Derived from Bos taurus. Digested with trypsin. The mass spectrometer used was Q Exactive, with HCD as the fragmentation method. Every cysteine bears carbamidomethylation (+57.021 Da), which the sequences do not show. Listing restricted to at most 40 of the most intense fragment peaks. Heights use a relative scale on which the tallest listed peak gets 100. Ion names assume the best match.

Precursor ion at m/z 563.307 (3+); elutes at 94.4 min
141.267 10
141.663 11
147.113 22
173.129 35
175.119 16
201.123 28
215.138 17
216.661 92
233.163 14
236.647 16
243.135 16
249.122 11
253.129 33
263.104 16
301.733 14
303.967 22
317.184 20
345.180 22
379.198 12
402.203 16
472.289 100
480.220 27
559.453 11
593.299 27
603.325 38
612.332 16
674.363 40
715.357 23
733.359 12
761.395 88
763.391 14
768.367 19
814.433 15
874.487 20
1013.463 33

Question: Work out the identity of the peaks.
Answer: y4 472.289 | y7 761.395 | y6 674.363 | y5 603.325 | internal-LS-CO 173.129 | internal-LS 201.123 | b7 715.357 | y8 874.487 | internal-IE-CO 215.138 | internal-IE 243.135 | y4²⁺ 236.647 | b4 402.203 | y1 175.119 | b8 814.433

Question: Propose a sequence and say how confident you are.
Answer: {"SSQVAIEVLSAMPTVR": "99%"}

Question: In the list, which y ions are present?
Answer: y1, y4, y5, y6, y7 and y8.

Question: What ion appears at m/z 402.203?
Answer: The ion b4 accounts for m/z 402.203: the first 4 residues (SSQV), charge 1+.